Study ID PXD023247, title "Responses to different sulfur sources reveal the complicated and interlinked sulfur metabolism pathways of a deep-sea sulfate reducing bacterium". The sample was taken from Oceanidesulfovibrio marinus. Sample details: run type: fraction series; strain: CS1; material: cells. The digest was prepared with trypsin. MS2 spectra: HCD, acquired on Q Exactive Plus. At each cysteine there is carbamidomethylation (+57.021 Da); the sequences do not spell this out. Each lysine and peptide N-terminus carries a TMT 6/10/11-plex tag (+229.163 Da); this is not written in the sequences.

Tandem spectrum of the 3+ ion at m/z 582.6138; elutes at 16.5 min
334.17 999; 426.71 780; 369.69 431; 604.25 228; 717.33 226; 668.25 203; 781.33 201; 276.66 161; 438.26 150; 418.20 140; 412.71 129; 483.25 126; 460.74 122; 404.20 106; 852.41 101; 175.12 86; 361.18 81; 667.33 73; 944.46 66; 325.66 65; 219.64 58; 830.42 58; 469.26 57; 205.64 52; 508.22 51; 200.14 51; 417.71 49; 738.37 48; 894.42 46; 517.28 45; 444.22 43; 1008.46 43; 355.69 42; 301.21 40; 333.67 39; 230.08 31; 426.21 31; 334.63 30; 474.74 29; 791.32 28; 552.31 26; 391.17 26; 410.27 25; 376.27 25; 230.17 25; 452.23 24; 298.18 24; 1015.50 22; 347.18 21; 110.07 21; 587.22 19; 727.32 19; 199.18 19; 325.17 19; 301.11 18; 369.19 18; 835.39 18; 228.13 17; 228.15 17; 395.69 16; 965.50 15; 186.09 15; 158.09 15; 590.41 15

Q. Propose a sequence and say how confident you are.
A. AHNDANILCM[+15.9949]GER, 99%

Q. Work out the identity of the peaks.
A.
y1: 175.12
y3: 361.18
y4: 508.22
y5: 668.25
y5^2+: 334.63
y6: 781.33
y6^2+: 391.17
y7: 894.42
y8: 1008.46
b1: 301.21
b2: 438.26
b2^2+: 219.64
b3: 552.31
b3^2+: 276.66
b4: 667.33
b4^2+: 334.17
b5: 738.37
b5^2+: 369.69
b6: 852.41
b6^2+: 426.71
b7: 965.50
b7^2+: 483.25
y1-17: 158.09
y4-64: 444.22
y5-64: 604.25
y6-64: 717.33
y7-64: 830.42
y8-64: 944.46
y9-64: 1015.50
b4-18^2+: 325.17
b4-17^2+: 325.66
b6-17: 835.39
b6-18^2+: 417.71
b6-17^2+: 418.20
b7-17^2+: 474.74
a2: 410.27
AN internal: 186.09
NI-28 internal: 200.14
NI internal: 228.13
ND internal: 230.08
NDA internal: 301.11
immonium H: 110.07
cleaved tag: 230.17